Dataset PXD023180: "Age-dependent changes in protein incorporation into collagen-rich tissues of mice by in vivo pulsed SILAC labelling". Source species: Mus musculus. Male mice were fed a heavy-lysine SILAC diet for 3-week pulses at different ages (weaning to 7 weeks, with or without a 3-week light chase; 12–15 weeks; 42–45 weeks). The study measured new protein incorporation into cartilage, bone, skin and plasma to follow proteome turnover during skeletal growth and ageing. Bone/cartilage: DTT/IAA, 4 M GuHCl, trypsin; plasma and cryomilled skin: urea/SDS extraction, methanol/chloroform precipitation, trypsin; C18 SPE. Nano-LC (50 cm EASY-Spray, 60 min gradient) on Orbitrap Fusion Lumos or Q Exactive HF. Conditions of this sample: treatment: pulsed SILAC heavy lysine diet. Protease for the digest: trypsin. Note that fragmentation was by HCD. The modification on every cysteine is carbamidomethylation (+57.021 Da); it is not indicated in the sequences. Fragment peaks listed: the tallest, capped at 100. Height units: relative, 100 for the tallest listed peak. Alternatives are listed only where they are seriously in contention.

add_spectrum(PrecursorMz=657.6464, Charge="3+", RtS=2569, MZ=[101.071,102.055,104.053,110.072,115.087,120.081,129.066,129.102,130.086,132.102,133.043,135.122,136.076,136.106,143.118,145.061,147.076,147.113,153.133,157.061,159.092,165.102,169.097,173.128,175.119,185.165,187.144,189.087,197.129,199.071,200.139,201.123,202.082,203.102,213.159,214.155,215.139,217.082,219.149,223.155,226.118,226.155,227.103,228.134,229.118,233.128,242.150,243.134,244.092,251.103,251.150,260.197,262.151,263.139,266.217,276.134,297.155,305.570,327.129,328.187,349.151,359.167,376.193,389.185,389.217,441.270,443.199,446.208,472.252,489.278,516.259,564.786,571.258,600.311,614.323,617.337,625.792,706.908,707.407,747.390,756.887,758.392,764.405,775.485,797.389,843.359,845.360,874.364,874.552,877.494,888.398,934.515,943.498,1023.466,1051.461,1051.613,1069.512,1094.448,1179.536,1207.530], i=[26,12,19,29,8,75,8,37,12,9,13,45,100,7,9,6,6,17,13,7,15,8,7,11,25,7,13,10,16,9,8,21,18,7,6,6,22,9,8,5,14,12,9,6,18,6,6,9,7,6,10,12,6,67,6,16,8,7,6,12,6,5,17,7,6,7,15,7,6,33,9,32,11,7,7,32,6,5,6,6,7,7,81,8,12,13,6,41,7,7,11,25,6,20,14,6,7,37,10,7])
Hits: {"NRGDQSTDYGIFQINSR": "near certain, 99%"}
Elemental formula: C82H127N27O30; Calculated mass: 1969.9242 Da; Error: -3.5 ppm; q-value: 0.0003; Organism: Mus musculus; Observed mass: 1969.917 Da; Cleavage: one end was not made by the enzyme; Residues the ladder does not order: N1-D4, S6-D8
What each peak is:
mz,ion
136.076,Y immonium
764.405,y6
120.081,F immonium
874.364,b8
1094.448,b10
489.278,y4
617.337,y5
101.071,Q immonium
934.515,y8
175.119,y1
376.193,y3
443.199,b4
571.258,b5
1179.536,a11
877.494,y7
600.311,y5-17
1207.530,b11
262.151,y2
472.252,y4-17
389.217,IFQ internal
359.167,y3-17